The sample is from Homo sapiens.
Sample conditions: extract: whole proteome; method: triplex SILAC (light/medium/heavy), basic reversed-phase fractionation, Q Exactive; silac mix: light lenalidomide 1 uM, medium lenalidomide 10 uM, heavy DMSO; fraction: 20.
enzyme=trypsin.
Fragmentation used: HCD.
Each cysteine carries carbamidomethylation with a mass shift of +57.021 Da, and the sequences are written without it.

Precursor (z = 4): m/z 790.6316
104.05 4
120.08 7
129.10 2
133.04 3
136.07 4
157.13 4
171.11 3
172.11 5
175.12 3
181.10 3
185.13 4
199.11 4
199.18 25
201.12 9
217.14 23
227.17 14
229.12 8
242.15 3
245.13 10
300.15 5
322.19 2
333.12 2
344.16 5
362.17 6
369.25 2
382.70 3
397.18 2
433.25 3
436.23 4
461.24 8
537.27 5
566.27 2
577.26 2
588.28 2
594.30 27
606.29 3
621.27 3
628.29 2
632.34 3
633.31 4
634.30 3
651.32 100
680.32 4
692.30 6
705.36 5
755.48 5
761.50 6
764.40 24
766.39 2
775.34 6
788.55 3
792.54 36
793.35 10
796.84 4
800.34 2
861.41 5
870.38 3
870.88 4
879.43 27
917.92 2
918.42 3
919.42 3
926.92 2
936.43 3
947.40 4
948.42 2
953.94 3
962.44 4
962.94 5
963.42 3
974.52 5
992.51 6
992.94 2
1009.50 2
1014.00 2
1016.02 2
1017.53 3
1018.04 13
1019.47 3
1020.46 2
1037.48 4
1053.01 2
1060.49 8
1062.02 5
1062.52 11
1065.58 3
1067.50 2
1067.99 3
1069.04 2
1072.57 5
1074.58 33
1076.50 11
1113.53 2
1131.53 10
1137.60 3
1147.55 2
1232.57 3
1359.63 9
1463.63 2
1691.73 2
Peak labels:
175.12,y(1) +R
322.19,y(2) +F
436.23,y(3) +N
537.27,y(4) +T
594.30,y(5) +G
651.32,y(6) +G
764.40,y(7) +L
382.70,y(7) 2+
879.43,y(8) +D
992.51,y(9) +L
1062.02,y(20) 2+
245.13,b(2) +ML
606.29,b(5) +PTY
705.36,b(6) +V
936.43,b(8) +CA
1037.48,b(9) +T
633.31,y(6)-H2O
1053.01,y(20)-H2O 2+
588.28,b(5)-H2O
918.42,b(8)-H2O
1019.47,b(9)-H2O
217.14,a(2)
157.13,internal LA-CO
171.11,internal LG
181.10,internal PT-H2O
185.13,internal LA
199.11,internal PT
201.12,internal LD-CO
229.12,internal LD
300.15,internal ALD
333.12,internal CAT
344.16,internal PTY-H2O
362.17,internal PTY
461.24,internal PTYV
621.27,internal PTYVC
628.29,internal PDGTEK
692.30,internal PTYVCA
104.05,Imm-M
120.08,Imm-F
133.04,Imm-C(cam)
136.07,Imm-Y
1062.52,y(20) 2+ 13C
Likeliest peptide: MLPTYVCATPDGTEKGDFLALDLGGTNFR 99%
Mods: only the fixed ones
Calculated monoisotopic mass: 3158.5053 Da
Bonds covered: 14 of 28
Protein: Hexokinase-2 (HK2, P52789)
Protein's organism: Homo sapiens
Measured neutral mass: 3158.497 Da
Residues the ladder does not order: M1-L2, P3-Y5, C7-A8, P10-A20